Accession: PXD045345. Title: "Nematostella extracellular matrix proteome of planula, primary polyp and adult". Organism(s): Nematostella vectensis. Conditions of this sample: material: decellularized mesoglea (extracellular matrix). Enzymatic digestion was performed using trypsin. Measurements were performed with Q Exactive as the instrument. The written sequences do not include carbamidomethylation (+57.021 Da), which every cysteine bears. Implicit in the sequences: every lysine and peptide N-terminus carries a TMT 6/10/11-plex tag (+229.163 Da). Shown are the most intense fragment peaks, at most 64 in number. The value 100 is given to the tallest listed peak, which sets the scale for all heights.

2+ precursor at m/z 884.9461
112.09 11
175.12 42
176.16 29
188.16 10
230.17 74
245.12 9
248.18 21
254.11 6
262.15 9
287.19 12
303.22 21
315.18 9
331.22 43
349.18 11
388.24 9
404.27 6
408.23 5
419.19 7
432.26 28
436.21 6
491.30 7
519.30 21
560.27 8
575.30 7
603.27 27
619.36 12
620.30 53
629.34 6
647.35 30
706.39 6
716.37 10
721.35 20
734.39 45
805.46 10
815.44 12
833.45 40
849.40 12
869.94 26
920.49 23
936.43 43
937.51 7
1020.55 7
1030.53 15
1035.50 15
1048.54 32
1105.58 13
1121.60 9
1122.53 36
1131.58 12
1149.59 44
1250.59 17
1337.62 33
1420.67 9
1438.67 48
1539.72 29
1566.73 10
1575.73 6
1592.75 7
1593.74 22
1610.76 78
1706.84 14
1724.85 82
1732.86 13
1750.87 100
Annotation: 230.17 = tag ion, 620.30 = y6, 1438.67 = y14, 734.39 = b5, 1149.59 = b9, 936.43 = y9, 331.22 = b1, 175.12 = y1, 833.45 = b6, 1122.53 = y11, 1337.62 = y13, 1048.54 = b8, 647.35 = b4, 432.26 = b2, 603.27 = y6-NH3, 920.49 = b7, 519.30 = b3, 303.22 = a1, 721.35 = y7, 1250.59 = y12, 1035.50 = y10, 1030.53 = b8-H2O, 619.36 = a4, 849.40 = y8, 1131.58 = b9-H2O, 815.44 = b6-H2O, 112.09 = Imm-R-NH3, 349.18 = y3, 805.46 = a6, 716.37 = b5-H2O, 1121.60 = a9, 245.12 = y2-NH3, 262.15 = y2, 1020.55 = a8, 419.19 = y4-NH3, 491.30 = a3, 404.27 = a2, 706.39 = a5, 436.21 = y4, 629.34 = b4-H2O
Interpretation: TTSQSVSQTPSSSSR
ID confidence: 99%
PTMs: only the fixed ones | Monoisotopic mass: 1767.8802 Da | Precursor mass error: -1.4 ppm | Matched intensity: 63% | Bonds covered: 13 of 14 | From protein: DBF4-type domain-containing protein (NEMVEDRAFT_v1g212050, A7SGR8) | Protein's organism: Nematostella vectensis | Measured neutral mass: 1767.878 Da | Order not shown by the fragments: P10-S11